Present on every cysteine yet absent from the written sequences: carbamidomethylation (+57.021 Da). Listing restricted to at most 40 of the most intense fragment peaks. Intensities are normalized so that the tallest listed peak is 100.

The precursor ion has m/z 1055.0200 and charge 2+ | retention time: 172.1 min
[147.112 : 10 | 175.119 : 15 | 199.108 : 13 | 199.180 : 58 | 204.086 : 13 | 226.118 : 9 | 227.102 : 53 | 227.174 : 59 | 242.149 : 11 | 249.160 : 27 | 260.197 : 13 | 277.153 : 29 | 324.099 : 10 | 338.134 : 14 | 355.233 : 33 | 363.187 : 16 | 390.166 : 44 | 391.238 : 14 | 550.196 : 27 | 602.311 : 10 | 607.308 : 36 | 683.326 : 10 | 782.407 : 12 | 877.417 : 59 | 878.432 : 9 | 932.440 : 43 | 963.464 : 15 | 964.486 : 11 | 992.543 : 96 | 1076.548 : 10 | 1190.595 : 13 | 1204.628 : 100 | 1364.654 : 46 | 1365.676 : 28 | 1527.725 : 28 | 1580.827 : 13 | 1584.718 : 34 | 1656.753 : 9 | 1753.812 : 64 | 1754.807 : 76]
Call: LLQPEYCPDPLYEVMLK picked at isotope +1 (0.85); or another sequence or form (0.15)
Theoretical neutral mass: 2107.0370 Da
Explained intensity: 80%
Species: Homo sapiens
Neutral mass: 2108.025 Da (M+1 peak)
Ion assignments:
[147.112 : 10 y1 | 175.119 : 15 ? | 199.108 : 13 int(PE-CO) | 199.180 : 58 a2 | 204.086 : 13 ? | 226.118 : 9 int(QP) | 227.102 : 53 int(PE) | 227.174 : 59 b2 | 242.149 : 11 int(LQ) | 249.160 : 27 int(LY-CO) | 260.197 : 13 y2 | 277.153 : 29 int(LY) | 324.099 : 10 int(YC) | 338.134 : 14 ? | 355.233 : 33 b3 | 363.187 : 16 ? | 390.166 : 44 int(PEY) | 391.238 : 14 y3 | 550.196 : 27 int(PEYC) | 602.311 : 10 y5-NH3 | 607.308 : 36 ? | 683.326 : 10 ? | 782.407 : 12 y6 | 877.417 : 59 y14²⁺ | 878.432 : 9 ? | 932.440 : 43 y15-H2O²⁺ | 963.464 : 15 ? | 964.486 : 11 ? | 992.543 : 96 y8 | 1076.548 : 10 ? | 1190.595 : 13 ? | 1204.628 : 100 y10 | 1364.654 : 46 y11 | 1365.676 : 28 ? | 1527.725 : 28 y12 | 1580.827 : 13 ? | 1584.718 : 34 ? | 1656.753 : 9 y13 | 1753.812 : 64 y14 | 1754.807 : 76 y14 isotope]

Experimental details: Organism of origin: Homo sapiens. The sample: material: cultured cells; medium: RPMI 1640 with 10% fetal calf serum. Proteolytic enzyme: trypsin. Fragmentation technique: HCD.